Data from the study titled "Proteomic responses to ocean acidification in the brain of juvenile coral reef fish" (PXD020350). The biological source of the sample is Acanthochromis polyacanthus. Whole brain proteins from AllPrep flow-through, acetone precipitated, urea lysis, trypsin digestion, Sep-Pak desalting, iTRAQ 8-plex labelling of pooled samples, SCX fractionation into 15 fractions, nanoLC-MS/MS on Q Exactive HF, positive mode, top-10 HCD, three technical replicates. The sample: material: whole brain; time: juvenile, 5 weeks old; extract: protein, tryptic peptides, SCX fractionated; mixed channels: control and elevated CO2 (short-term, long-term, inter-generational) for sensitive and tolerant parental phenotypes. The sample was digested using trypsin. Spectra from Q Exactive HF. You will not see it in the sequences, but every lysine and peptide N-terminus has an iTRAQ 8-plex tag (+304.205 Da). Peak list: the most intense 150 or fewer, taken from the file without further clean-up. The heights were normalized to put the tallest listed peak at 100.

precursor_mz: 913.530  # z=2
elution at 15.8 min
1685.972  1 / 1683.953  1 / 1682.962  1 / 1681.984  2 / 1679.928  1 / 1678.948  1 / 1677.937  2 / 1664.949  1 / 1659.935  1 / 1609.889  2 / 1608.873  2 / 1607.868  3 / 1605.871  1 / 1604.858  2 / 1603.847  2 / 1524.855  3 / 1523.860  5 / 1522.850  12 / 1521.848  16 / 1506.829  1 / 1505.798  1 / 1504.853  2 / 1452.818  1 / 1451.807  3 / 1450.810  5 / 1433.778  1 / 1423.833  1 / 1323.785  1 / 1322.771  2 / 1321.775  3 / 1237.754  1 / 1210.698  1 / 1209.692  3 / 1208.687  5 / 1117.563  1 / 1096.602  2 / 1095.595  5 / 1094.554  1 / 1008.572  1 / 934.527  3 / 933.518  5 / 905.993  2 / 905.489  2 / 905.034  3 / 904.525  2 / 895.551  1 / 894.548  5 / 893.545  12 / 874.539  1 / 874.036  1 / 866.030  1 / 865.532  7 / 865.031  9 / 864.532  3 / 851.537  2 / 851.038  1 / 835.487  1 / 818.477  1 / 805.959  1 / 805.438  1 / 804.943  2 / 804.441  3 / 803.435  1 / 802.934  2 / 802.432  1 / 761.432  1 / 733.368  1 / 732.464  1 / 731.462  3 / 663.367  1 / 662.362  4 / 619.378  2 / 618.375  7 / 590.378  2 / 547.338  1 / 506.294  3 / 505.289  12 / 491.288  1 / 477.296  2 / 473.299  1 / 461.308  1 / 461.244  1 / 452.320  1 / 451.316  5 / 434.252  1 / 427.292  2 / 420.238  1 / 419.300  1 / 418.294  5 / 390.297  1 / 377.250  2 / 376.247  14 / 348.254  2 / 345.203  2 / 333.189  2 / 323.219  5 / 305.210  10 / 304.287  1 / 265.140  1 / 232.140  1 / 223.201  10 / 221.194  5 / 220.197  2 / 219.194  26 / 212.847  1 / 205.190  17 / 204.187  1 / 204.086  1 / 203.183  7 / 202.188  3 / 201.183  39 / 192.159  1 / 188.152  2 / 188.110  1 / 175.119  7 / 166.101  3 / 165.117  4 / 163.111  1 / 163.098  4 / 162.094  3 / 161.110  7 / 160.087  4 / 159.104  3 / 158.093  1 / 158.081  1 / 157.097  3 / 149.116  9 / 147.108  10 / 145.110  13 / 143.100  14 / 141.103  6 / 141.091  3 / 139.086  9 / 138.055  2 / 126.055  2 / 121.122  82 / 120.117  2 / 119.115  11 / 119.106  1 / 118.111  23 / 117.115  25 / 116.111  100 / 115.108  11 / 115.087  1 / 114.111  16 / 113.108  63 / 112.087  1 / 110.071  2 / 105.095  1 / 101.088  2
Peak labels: 175.119 is y(1) | 232.140 is y(2) | 333.189 is y(3) | 461.244 is y(4) | 893.545 is y(5) | 1008.572 is y(6) | 1095.595 is y(7) | 1208.687 is y(8) | 1321.775 is y(9) | 1450.810 is y(10) | 376.247 is b(1) | 505.289 is b(2) | 618.375 is b(3) | 731.462 is b(4) | 818.477 is b(5) | 933.518 is b(6) | 158.093 is y(1)-NH3 | 1433.778 is y(10)-NH3 | 348.254 is a(1) | 477.296 is a(2) | 590.378 is a(3) | 904.525 is p-H2O++ | 905.034 is p-NH3++ | 112.087 is imm. R-NH3 | 305.210 is intact tag | 113.108 is reporter | 114.111 is reporter | 115.108 is reporter | 116.111 is reporter | 117.115 is reporter | 118.111 is reporter | 119.106 is reporter | 119.115 is reporter | 120.117 is reporter | 121.122 is reporter | 377.250 is b(1) isotope | 506.294 is b(2) isotope | 619.378 is b(3) isotope | 732.464 is b(4) isotope | 894.548 is y(5) isotope | 895.551 is y(5) 2nd isotope | 934.527 is b(6) isotope | 1096.602 is y(7) isotope | 1209.692 is y(8) isotope | 1210.698 is y(8) 2nd isotope | 1322.771 is y(9) isotope | 1323.785 is y(9) 2nd isotope | 1451.807 is y(10) isotope | 1452.818 is y(10) 2nd isotope
Proposed peptide: AEIISDKQTGR
Chance of being right: 99%
Modified residues: only the fixed ones | Formula: C64[13C]14H136N22[15N]2O25 | Theoretical neutral mass: 1825.0519 Da | Matched intensity: 57% | Protein match: Heteroous nuclear ribonucleoprotein A0 (A0A3Q1ECW1) | Location: 133-143 | Taxon: Acanthochromis polyacanthus | Precursor neutral mass: 1825.045 Da